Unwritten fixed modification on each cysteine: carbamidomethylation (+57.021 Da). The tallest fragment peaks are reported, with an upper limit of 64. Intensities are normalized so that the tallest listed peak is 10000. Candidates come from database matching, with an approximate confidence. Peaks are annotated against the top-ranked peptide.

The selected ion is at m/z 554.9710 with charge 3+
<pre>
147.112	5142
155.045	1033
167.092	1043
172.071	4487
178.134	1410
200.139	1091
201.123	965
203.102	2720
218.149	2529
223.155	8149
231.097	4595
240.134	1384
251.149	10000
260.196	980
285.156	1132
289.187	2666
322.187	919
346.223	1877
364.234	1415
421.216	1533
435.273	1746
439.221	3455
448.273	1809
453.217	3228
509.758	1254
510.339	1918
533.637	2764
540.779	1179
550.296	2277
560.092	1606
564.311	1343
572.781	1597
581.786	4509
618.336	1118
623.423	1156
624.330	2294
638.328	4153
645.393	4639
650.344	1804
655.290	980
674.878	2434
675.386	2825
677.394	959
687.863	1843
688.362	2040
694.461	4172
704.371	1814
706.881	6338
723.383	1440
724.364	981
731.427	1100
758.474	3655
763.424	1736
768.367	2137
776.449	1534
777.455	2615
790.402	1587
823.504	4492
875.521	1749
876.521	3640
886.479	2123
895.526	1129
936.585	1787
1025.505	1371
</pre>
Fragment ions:
y1	147.112
y2-H2O	200.139
y2-NH3	201.123
y2	218.149
a2	223.155
b2	251.149
y3	289.187
int AHI	322.187
b3-H2O	346.223
b3	364.234
b4	435.273
y9^2	448.273
b8^2	453.217
b9^2	509.758
p-CH4SO^3	533.637
b5	550.296
b11-H2O^2	572.781
b11^2	581.786
y13-CH4SO^2	618.336
b12^2	638.328
y7	645.393
y13^2	650.344
y14-CH4SO^2	674.878
b13^2	687.863
b13^2 13C	688.362
b7-CH4SO	704.371
y14^2	706.881
b14^2	723.383
y15-CH4SO^2	731.427
y8	758.474
y15^2	763.424
b7	768.367
y9	895.526
Sequence: HLLADM(+15.99)AHISGLVAAK, probability 99%
Share of listed intensity explained: 59%
Backbone bonds with an ion: 13 of 15
Observed mass: 1661.891 Da

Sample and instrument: The sample analysed here came from Homo sapiens. Sample conditions: strain: NB4; material: cells; medium: RPMI-1640; method: label-free nanoLC-MS/MS, Q Exactive, Top10 HCD. Frag. method: HCD.